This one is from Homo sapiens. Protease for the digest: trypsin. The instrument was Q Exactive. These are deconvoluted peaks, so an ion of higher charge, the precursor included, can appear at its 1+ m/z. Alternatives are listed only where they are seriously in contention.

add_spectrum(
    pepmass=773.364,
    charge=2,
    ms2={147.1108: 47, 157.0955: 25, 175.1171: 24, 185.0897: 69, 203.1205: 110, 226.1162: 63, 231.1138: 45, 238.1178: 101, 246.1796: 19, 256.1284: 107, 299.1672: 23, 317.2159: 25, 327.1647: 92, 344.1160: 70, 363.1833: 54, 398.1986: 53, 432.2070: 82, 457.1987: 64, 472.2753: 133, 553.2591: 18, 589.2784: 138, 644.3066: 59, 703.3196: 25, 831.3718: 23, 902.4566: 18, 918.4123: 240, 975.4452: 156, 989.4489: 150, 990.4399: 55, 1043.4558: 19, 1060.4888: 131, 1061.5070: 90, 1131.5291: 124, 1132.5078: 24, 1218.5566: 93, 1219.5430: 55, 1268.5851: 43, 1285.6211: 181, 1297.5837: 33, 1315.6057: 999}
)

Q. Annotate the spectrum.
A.
m/z 147.1108: y(1) +K
m/z 363.1833: y(3) +SE
m/z 589.2784: y(5) +PE
m/z 703.3196: y(6) +N
m/z 831.3718: y(7) +Q
m/z 918.4123: y(8) +S
m/z 989.4489: y(9) +A
m/z 1060.4888: y(10) +A
m/z 1131.5291: y(11) +A
m/z 1218.5566: y(12) +S
m/z 1315.6057: y(13) +P
m/z 231.1138: b(2) +MV
m/z 1043.4558: y(10)-NH3
m/z 1297.5837: y(13)-H2O
m/z 203.1205: a(2)
m/z 157.0955: internal PS-CO
m/z 185.0897: internal PS
m/z 238.1178: internal PSA-H2O
m/z 256.1284: internal PSA
m/z 327.1647: internal PSAA
m/z 398.1986: internal PSAAA

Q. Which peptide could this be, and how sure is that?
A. MVPSAAASQNPESEK - confident, 99%